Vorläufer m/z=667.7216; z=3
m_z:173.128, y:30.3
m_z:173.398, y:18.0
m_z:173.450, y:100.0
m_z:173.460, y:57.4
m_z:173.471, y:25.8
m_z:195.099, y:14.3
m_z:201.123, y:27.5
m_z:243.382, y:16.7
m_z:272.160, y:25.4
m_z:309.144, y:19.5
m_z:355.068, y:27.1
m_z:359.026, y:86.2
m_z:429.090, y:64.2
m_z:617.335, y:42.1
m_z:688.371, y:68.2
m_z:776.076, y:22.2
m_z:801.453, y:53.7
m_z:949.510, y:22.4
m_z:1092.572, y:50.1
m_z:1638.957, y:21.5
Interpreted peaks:
y5	617.335
y6	688.371
y7	801.453
y10	1092.572
b2	201.123
b3	272.160
a2	173.128
Ranking: {"TVALIGLGAIGSFLASNLQR": "90%"}
Calculated mass: 2000.1419 Da; Error: +0.6 ppm; Matched intensity: 38%; Stretches of unproven order: T1-V2, L4-I10, G11-F13, S16-R20

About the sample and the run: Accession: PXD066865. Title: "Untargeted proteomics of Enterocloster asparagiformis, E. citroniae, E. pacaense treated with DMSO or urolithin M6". Experimental condition: material: cell lysate; treatment: vehicle (DMSO); time: 4 h. The proteins were cleaved with trypsin. Spectra from Orbitrap Fusion.